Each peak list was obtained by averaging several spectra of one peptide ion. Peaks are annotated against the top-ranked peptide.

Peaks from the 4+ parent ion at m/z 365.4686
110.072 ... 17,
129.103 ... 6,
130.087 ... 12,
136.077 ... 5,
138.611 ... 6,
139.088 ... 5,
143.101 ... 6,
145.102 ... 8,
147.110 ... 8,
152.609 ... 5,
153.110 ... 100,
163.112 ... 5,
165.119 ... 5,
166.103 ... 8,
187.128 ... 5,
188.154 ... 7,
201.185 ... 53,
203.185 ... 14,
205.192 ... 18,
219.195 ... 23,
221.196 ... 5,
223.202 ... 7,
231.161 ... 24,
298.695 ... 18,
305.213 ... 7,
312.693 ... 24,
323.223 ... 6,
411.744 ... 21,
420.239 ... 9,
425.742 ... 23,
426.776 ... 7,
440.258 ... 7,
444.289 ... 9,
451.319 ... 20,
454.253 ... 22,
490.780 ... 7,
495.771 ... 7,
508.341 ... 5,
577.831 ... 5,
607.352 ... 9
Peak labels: 451.319 -> y1, 231.161 -> b1^2+, 312.693 -> b2^2+, 425.742 -> b4^2+, 454.253 -> b5^2+, 607.352 -> b2-NH3, 495.771 -> b6-H2O^2+, 136.077 -> imm Y, 305.213 -> intact tag
Rank 1: [iTRAQ8plex]-RYPEGTK[iTRAQ8plex] 99%
Modifications: an iTRAQ 8-plex tag on the N-terminus and an iTRAQ 8-plex tag on K7
Monoisotopic mass: 1457.8452 Da
Intensity explained: 25%
Protein: Small ribosomal subunit protein bS1 (rpsA, P0AG67)
Residues: 273-279
Taxon: Escherichia coli
Order not shown by the fragments: P3-E4

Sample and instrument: The sample was obtained from Escherichia coli. MS/MS fragmentation: HCD.